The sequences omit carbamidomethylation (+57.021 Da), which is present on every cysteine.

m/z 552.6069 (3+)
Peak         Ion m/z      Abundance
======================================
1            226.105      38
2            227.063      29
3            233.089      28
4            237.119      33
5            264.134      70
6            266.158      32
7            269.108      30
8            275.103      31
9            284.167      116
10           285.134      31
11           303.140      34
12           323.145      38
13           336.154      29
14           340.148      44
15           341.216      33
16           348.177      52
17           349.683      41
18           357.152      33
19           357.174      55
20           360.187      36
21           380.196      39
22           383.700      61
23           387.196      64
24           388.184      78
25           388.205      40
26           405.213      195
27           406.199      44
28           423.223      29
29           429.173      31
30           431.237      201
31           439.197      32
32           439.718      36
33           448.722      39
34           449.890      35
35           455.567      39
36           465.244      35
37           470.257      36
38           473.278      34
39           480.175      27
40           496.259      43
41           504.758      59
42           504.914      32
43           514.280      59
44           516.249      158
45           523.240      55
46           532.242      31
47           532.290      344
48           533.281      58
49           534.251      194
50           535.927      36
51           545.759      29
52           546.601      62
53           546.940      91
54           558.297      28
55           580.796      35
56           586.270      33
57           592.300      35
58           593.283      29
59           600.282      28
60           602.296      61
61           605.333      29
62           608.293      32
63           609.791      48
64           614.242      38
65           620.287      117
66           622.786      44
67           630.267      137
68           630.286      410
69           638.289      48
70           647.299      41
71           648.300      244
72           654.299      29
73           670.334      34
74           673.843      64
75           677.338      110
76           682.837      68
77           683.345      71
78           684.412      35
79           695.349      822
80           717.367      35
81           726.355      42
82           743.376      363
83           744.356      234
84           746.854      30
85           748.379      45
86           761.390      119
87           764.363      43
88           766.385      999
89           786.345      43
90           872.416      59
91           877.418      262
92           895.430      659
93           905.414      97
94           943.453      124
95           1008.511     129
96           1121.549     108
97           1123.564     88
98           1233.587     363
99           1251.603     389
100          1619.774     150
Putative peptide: QYIENLEAYTFHK [99%]
Elemental formula: C77H110N18O23 | Monoisotopic mass: 1654.7991 Da | Explained intensity: 75% | Cleavages seen: 11 of 12 | Precursor neutral mass: 1654.799 Da
Interpreted peaks:
264.134 → a2
266.158 → y2-H2O
275.103 → b2-NH3
284.167 → y2
285.134 → FH internal
336.154 → AYT internal
348.177 → y5^2
357.174 → IEN internal
383.700 → y6^2
387.196 → b3-H2O
388.184 → b3-NH3
405.213 → b3
406.199 → YIE internal
431.237 → y3
455.567 → y11^3
470.257 → IENL internal
504.758 → y8^2
514.280 → y4-H2O
516.249 → b4-H2O
532.290 → y4
534.251 → b4
546.601 → precursor-H2O^3
546.940 → precursor-NH3^3
630.286 → b5-H2O
648.300 → b5
673.843 → y11-H2O^2
677.338 → y5-H2O
682.837 → y11^2
683.345 → y11^2+i
695.349 → y5
743.376 → b6-H2O
744.356 → b6-NH3
746.854 → b12-NH3^2
748.379 → y6-H2O
761.390 → b6
764.363 → y12^2
766.385 → y6
872.416 → b7-H2O
877.418 → y7-H2O
895.430 → y7
943.453 → b8-H2O
1008.511 → y8
1233.587 → y10-H2O
1251.603 → y10

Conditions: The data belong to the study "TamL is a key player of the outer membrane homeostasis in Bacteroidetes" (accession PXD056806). Sampled organism(s): Flavobacterium johnsoniae. Conditions of this sample: medium: CYE medium. Protease for the digest: trypsin. Measured on timsTOF Pro.